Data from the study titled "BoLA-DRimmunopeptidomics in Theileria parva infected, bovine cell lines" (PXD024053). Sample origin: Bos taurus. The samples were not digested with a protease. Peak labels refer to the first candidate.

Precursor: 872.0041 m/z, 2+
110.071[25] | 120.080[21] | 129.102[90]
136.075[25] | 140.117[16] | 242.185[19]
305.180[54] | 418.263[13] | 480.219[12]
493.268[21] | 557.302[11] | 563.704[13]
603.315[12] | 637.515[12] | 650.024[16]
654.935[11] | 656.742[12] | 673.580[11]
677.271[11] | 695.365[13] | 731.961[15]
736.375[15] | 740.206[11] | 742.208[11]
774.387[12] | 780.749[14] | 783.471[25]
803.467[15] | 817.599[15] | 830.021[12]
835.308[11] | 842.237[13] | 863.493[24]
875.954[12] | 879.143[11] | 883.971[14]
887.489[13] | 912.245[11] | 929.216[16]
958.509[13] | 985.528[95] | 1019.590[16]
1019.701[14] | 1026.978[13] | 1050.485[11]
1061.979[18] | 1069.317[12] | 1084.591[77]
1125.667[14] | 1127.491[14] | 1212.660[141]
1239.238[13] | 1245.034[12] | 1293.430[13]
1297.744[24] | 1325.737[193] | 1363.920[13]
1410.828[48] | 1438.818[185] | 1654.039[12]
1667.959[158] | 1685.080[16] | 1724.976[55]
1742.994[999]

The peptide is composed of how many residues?
Residue count: 16.

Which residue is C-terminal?
G, glycine.

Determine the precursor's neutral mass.
1741.994 Da = 2 × (m/z − 1.00728).

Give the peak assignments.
{"y3": 305.180, "y4": 418.263, "b5": 557.302, "b7": 783.471, "b9": 985.528, "b9^2": 493.268, "b10": 1084.591, "b11": 1212.660, "b12": 1325.737, "b13": 1438.818, "b15": 1667.959, "y12-H2O": 1297.744, "y13-H2O": 1410.828, "prec-NH3^2": 863.493, "prec": 1742.994}

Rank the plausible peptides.
  RGTIEILSDVQLIKTG - 99%

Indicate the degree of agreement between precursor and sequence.
theoretical_mz=872.0042; error=-0.1 ppm.

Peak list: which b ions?
b5, b7, b9, b10, b11, b12, b13 and b15.

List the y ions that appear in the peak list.
y3 and y4.